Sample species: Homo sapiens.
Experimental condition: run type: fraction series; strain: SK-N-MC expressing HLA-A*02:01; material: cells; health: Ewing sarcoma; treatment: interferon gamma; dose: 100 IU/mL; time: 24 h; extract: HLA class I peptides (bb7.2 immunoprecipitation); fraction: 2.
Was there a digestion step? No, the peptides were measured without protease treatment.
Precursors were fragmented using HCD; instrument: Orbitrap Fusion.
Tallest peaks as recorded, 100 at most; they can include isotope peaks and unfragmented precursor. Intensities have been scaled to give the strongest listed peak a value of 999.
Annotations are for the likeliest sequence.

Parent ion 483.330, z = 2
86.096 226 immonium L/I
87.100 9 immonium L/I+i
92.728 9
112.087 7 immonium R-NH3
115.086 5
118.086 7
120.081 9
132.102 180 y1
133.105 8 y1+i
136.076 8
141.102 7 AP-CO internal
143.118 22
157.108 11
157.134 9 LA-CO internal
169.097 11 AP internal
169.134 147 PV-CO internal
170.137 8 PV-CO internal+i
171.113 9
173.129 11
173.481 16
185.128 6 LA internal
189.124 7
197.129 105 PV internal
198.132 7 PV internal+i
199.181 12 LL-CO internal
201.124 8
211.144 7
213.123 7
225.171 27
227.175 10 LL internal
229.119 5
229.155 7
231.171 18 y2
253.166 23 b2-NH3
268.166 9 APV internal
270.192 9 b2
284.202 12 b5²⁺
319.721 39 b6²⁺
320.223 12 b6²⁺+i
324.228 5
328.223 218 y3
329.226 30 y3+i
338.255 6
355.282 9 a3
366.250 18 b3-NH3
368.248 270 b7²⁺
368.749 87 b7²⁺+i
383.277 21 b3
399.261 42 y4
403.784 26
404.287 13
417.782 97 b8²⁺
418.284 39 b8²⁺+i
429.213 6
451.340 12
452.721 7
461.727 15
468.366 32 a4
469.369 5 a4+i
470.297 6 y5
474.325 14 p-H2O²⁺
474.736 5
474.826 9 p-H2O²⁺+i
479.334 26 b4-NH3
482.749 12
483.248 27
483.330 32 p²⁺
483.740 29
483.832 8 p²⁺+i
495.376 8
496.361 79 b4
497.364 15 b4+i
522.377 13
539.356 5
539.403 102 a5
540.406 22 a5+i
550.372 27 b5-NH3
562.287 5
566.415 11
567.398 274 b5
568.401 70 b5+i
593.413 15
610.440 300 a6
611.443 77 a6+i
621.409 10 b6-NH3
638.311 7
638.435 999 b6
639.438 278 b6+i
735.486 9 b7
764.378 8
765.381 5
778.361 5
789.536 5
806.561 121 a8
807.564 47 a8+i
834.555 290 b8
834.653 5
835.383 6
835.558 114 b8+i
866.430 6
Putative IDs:
  RLLLAAPVL | firm, 99%
Modifications: none | Matched intensity: 91% | Cleavages seen: 7 of 8 | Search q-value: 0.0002 | Organism: Homo sapiens | Neutral mass: 964.645 Da | Residues whose order the peaks leave open: R1-L2